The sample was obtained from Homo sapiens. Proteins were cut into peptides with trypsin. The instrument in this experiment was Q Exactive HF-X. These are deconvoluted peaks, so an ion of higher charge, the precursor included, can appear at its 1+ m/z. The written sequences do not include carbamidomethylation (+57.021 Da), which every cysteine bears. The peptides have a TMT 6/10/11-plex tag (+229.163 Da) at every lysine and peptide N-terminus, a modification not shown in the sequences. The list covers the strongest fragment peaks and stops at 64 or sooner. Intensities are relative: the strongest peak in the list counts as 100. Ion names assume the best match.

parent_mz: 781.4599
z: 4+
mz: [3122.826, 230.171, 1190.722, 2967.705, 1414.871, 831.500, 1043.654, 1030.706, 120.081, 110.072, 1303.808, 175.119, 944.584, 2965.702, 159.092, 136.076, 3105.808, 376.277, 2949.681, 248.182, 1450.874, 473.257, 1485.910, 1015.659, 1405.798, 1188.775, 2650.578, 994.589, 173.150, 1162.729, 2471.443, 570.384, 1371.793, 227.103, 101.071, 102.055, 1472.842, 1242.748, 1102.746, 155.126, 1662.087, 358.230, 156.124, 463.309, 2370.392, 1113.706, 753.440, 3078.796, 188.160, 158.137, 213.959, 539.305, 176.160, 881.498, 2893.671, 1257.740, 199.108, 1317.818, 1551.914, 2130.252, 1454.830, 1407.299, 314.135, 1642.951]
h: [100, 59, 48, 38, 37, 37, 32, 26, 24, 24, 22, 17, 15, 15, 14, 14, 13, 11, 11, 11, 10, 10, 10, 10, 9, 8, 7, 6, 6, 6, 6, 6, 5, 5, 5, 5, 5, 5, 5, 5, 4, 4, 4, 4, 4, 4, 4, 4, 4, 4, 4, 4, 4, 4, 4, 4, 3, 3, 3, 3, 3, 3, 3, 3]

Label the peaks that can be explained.
175.119 -> y1; 539.305 -> y4; 753.440 -> y6; 881.498 -> y7; 994.589 -> y8; 1551.914 -> y11; 2650.578 -> y19; 358.230 -> b1; 473.257 -> b2; 1113.706 -> b6; 1242.748 -> b7; 1371.793 -> b8; 1472.842 -> b9; 1642.951 -> b11; 2370.392 -> b15; 2471.443 -> b16; 1454.830 -> b9-H2O; 3122.826 -> precursor; 101.071 -> imm Q; 102.055 -> imm E; 110.072 -> imm H; 230.171 -> tag ion

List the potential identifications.
QDLKGLEETVAKELQTLHNLR 99%

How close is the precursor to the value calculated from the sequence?
Theory gives m/z 781.4590; the error is then +1.2 ppm.

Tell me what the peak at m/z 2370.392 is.
The peak at m/z 2370.392 is b15: the first 15 residues (QDLKGLEETVAKELQ), charge 1+.

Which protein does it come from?
Kinesin-1 heavy chain (KIF5B, P33176), residues 780 to 800.